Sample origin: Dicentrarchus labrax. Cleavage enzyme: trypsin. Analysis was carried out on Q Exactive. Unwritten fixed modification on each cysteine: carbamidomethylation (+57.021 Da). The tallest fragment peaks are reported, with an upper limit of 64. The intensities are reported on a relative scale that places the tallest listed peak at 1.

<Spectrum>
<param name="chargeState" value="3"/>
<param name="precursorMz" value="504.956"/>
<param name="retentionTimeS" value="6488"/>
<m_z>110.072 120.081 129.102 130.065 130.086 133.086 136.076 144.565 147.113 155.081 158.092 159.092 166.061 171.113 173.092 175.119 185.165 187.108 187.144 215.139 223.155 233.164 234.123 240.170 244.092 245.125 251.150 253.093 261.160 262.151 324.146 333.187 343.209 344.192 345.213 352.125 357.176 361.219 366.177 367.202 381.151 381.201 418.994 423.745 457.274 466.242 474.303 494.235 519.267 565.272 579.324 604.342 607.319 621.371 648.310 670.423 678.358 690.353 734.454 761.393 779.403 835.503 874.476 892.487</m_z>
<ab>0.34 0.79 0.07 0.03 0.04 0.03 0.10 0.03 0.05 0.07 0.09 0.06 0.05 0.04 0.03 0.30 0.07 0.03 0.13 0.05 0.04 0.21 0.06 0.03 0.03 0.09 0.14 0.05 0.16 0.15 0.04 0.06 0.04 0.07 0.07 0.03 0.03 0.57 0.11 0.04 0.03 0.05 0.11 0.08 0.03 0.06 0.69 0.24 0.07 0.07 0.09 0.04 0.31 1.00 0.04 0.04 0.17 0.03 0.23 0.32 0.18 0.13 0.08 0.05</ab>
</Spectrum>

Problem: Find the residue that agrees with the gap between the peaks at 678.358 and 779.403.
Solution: The step is 101.045; threonine (T) has residue mass 101.048 and matches it.

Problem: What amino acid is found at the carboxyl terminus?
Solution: The residue is arginine (R).

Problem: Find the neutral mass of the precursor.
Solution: 1511.846 Da, obtained as 3 × (m/z − 1.00728).

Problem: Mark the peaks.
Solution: 175.119: y1 +R | 262.151: y2 +S | 361.219: y3 +V | 474.303: y4 +L | 621.371: y5 +F | 734.454: y6 +L | 835.503: y7 +T | 251.150: b2 +LH | 366.177: b3 +D | 494.235: b5 +AG | 607.319: b6 +I | 678.358: b7 +A | 779.403: b8 +T | 892.487: b9 +L | 158.092: y1-NH3 | 245.125: y2-NH3 | 343.209: y3-H2O | 344.192: y3-NH3 | 457.274: y4-NH3 | 604.342: y5-NH3 | 761.393: b8-H2O | 381.201: b8-H2O 2+ | 874.476: b9-H2O | 223.155: a2 | 466.242: a5 | 579.324: a6 | 155.081: AT-H2O internal | 171.113: GI internal | 173.092: AT internal | 187.108: VS internal | 187.144: TL-CO internal | 215.139: TL internal | 233.164: LF-CO internal | 244.092: DAG internal | 253.093: HD internal | 261.160: LF internal | 357.176: DAGI internal | 381.151: HDAG internal | 110.072: imm H | 120.081: imm F

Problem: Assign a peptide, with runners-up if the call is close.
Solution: LHDAGIATLFLVSR (0.99)